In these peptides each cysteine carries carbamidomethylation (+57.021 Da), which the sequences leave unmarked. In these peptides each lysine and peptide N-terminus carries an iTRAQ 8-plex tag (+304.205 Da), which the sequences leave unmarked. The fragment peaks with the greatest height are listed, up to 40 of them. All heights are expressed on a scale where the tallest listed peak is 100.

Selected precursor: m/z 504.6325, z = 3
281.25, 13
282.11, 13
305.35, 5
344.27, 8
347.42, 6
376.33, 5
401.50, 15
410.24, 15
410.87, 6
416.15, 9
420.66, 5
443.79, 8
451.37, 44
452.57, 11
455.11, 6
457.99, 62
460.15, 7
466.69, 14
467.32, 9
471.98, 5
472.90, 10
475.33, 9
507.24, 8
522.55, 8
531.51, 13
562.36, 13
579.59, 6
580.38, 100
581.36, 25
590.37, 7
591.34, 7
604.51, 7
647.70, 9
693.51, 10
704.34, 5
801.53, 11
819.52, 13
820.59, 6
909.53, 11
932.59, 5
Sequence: AVDQTIEK
Confidence in the match: 99%
Elemental formula: C52[13C]14H114N16[15N]2O21
Theoretical neutral mass: 1510.8816 Da
Explained intensity: 72%
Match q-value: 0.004
Source protein: Lysosome membrane protein 2 (Scarb2, P27615)
Protein positions: 32-39
Precursor neutral mass: 1510.876 Da
Stretches of unproven order: Q4-T5
Peak annotations: y1 +K at 451.37, y2 +E at 580.38, y3 +I at 693.51, y3^2 at 347.42, b1 +A at 376.33, b2 +V at 475.33, b3 +D at 590.37, b5 +QT at 819.52, b5^2 at 410.24, b6 +I at 932.59, b6^2 at 466.69, b7^2 +E at 531.51, b5-H2O at 801.53, b5-H2O^2 at 401.50, b6-H2O^2 at 457.99, b7-H2O^2 at 522.55, a3 or y2-H2O at 562.36, y1 13C at 452.57, y2 13C at 581.36, b5 13C at 820.59

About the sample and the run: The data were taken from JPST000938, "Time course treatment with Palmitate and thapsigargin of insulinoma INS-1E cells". The material is from Rattus rattus. Recorded for this sample: material: INS-1E insulinoma cells; strain: INS-1E. The proteins had been digested by trypsin. Fragmentation was carried out by CID, with LTQ Orbitrap Velos as the instrument. Expect fragment mass errors of up to 0.5 m/z.